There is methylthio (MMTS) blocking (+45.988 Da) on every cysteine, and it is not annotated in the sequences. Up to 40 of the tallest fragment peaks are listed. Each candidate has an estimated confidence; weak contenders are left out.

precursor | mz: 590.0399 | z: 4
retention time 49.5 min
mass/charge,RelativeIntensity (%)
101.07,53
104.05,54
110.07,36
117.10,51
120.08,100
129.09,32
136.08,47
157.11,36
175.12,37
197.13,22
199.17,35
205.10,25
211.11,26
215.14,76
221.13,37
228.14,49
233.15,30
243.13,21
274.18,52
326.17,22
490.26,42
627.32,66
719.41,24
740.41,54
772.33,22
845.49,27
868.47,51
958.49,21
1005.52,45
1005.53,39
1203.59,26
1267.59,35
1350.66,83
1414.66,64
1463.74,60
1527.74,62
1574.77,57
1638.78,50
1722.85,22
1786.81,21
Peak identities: imm(Q) = 101.07 | imm(M) = 104.05 | imm(H) = 110.07 | imm(F) = 120.08 | y1 = 175.12 | int(LT-H2O) = 197.13 | b2-NH3 = 211.11 | int(LT) = 215.14 | b2 = 228.14 | y4 = 490.26 | y5 = 627.32 | y6 = 740.41 | y7 = 868.47 | y8 = 1005.53 | y10-CH4SO = 1203.59 | y10 = 1267.59 | y11-CH4SO = 1350.66 | y11 = 1414.66 | y12-CH4SO = 1463.74 | y12 = 1527.74 | y13-NH3 = 1638.78 | y14-CH4SO = 1722.85
Ranked matches:
* VQELTMQLFM(ox)DHQLHSEVR	probable
Chemical formula: C101H161N29O32S2 | Intensity explained: 65% | Observed mass: 2356.130 Da | Order not shown by the fragments: V1-Q2, E3-Q7, M10-D11, S16-V18

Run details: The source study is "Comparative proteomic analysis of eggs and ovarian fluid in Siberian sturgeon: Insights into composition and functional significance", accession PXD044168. Source organism: Acipenser baerii. Protease for the digest: trypsin. The mass spectrometer used for acquisition was Orbitrap Exploris 480.